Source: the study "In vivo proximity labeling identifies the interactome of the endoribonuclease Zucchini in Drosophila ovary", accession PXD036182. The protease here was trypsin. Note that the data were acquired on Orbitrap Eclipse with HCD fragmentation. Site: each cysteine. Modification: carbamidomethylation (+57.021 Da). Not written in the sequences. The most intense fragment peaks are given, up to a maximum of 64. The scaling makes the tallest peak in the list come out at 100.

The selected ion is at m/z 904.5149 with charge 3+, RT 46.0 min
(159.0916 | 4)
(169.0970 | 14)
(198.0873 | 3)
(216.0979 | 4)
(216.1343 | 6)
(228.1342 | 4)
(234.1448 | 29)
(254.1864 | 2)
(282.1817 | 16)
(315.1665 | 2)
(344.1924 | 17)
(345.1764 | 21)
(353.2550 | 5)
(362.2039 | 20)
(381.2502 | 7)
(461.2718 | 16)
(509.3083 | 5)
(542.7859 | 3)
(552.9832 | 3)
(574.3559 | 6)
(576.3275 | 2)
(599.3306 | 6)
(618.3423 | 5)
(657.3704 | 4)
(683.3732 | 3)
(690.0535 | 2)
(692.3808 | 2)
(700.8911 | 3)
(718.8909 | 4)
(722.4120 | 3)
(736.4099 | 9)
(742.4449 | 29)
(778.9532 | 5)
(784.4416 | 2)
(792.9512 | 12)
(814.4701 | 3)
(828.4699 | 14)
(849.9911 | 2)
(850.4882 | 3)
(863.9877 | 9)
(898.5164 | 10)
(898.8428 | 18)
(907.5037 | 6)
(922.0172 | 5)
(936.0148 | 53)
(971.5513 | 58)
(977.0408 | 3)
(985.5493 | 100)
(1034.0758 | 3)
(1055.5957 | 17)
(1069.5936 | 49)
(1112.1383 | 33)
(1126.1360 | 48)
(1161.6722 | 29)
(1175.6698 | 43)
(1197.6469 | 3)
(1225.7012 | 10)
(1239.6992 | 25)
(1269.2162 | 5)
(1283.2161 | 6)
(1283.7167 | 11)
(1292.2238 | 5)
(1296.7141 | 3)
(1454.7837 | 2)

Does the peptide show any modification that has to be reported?
No, none to report.

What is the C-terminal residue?
Lysine, written K.

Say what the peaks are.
{"169.0970": "int(PA)", "198.0873": "int(QS-H2O)", "216.0979": "int(QS)", "216.1343": "y2-H2O", "228.1342": "int(VQ)", "234.1448": "y2", "282.1817": "int(PAL)", "315.1665": "int(VQS)", "344.1924": "y3-H2O", "345.1764": "y3-NH3", "362.2039": "y3", "381.2502": "int(VPAL)", "461.2718": "y4", "509.3083": "int(PALVQ)", "542.7859": "b9-NH3++", "574.3559": "y5", "599.3306": "b10-NH3++", "657.3704": "b11++", "692.3808": "b12-NH3++", "700.8911": "b12++", "736.4099": "b13++", "742.4449": "y7", "784.4416": "b14-NH3++", "792.9512": "b14++", "828.4699": "b15++", "863.9877": "b16++", "898.5164": "precursor-H2O+++", "898.8428": "precursor-NH3+++", "907.5037": "b17++", "936.0148": "b18++", "977.0408": "b19-NH3++", "1034.0758": "b20++", "1069.5936": "b21++", "1126.1360": "b22++", "1175.6698": "b23++", "1197.6469": "b10-NH3", "1239.6992": "b24++", "1283.2161": "b25++", "1283.7167": "b25++ isotope", "1296.7141": "b11-NH3", "1454.7837": "b13-NH3"}

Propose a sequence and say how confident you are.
{"VNVNQRRYALVSAIAASGVPALVQSK": "high"}

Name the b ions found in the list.
b11, b12, b13, b14, b15, b16, b17, b18, b20, b21, b22, b23, b24 and b25.